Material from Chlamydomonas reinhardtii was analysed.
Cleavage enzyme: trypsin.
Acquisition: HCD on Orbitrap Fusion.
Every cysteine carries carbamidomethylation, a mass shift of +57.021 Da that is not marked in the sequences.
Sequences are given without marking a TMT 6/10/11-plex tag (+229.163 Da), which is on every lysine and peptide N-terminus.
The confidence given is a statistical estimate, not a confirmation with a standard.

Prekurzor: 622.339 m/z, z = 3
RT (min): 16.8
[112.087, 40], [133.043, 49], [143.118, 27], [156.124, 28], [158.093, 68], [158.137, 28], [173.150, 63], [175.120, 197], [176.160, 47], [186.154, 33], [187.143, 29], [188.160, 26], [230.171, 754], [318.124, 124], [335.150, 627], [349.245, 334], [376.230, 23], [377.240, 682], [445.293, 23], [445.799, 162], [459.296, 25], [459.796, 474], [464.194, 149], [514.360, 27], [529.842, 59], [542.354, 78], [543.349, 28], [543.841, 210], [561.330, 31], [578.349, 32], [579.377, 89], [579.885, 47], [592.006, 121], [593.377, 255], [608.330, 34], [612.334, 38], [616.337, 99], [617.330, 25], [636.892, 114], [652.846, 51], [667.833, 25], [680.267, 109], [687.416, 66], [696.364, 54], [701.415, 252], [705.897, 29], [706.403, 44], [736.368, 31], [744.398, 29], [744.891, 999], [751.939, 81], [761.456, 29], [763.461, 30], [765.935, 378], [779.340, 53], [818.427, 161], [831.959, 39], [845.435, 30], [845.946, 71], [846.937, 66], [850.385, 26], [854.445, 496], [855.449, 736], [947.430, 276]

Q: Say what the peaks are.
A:
y1: 175.120
y2: 335.150
y3: 464.194
y5: 680.267
y6: 779.340
y8: 947.430
y9^2+: 652.846
y10^2+: 696.364
y11^2+: 744.891
b1: 377.240
b3: 561.330
b4^2+: 459.796
b6^2+: 543.841
b7^2+: 593.377
b8^2+: 636.892
b9^2+: 701.415
b10^2+: 765.935
b11^2+: 845.946
y1-17: 158.093
y2-17: 318.124
a1: 349.245
precursor-18^3+: 616.337
int PSK: 542.354
imm(R-17): 112.087
imm(C(cam)): 133.043
tag ion: 230.171

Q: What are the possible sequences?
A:
  FPSKPAVSEECR | 0.99

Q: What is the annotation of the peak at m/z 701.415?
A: m/z 701.415 = b9^2+; the first 9 residues (FPSKPAVSE), charge 2+.

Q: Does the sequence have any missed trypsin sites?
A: No, none.

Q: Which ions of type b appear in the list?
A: b1, b3, b4, b6, b7, b8, b9, b10 and b11.

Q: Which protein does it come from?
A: Phototropin (PHOT, Q8LPD9), residues 671 to 682.